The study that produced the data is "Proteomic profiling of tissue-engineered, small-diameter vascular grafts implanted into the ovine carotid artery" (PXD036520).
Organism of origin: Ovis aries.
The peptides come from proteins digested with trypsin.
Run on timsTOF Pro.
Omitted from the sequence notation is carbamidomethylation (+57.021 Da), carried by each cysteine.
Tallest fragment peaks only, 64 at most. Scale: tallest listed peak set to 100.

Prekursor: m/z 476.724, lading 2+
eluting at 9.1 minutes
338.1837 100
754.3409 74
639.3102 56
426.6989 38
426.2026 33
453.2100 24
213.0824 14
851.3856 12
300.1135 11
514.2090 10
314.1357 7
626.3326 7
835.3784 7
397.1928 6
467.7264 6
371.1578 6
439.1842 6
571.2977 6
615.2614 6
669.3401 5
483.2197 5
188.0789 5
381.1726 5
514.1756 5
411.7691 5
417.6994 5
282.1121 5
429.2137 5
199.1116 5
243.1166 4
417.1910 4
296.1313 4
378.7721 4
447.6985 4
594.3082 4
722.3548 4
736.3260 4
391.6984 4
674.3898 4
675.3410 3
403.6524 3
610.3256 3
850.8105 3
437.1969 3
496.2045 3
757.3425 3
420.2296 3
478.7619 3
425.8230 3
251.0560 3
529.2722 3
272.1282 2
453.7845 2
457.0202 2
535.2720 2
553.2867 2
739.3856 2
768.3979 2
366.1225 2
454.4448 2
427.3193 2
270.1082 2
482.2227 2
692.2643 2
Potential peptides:
- TPDSVDYR: 0.99
Mods: none
Monoisotopic mass: 951.4298 Da
Intensity explained: 56%
Order not shown by the fragments: S4-V5, Y7-R8
Annotation:
y2	338.1837
y6	754.3409
y5	639.3102
y7²⁺	426.2026
y3	453.2100
y7	851.3856
b3	314.1357
b6	615.2614
b2	199.1116
y7-H2O²⁺	417.1910
y6-H2O	736.3260
b5-H2O	482.2227